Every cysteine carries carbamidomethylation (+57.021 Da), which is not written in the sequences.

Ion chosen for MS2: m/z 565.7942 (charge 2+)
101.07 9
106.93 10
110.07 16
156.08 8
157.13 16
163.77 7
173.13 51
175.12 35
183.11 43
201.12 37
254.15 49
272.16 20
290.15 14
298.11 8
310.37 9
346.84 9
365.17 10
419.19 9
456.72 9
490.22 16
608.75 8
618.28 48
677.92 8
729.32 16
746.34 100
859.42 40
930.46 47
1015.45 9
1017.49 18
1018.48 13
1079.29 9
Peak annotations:
* 175.12 = y1
* 290.15 = y2
* 490.22 = y4
* 618.28 = y5
* 746.34 = y6
* 859.42 = y7
* 930.46 = y8
* 1017.49 = y9
* 201.12 = b2
* 272.16 = b3
* 729.32 = y6-NH3
* 183.11 = b2-H2O
* 254.15 = b3-H2O
* 173.13 = a2
* 101.07 = Imm-Q
Best match: LSAIQQAEDR
Confidence: 99%
Modified residues: none
Elemental formula: C46H79N15O18
Precursor error: +1.0 ppm
Matched intensity: 78%
Protein match: Carbamoyl phosphate synthase large chain (carB, A0AAP7NAP6)
Location: 120-129
Species: Bacillus amyloliquefaciens

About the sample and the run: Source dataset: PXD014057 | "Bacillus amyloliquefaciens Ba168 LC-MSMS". Sample species: Bacillus amyloliquefaciens. Sample conditions: strain: Ba168 (CGMCC 6462); material: culture supernatant proteins; medium: inorganic nitrogen medium (glucose, ammonium sulfate); time: 72 h; extract: ammonium sulfate precipitate, tryptic digest. The protease here was trypsin. Mass spectrometer used: Q Exactive.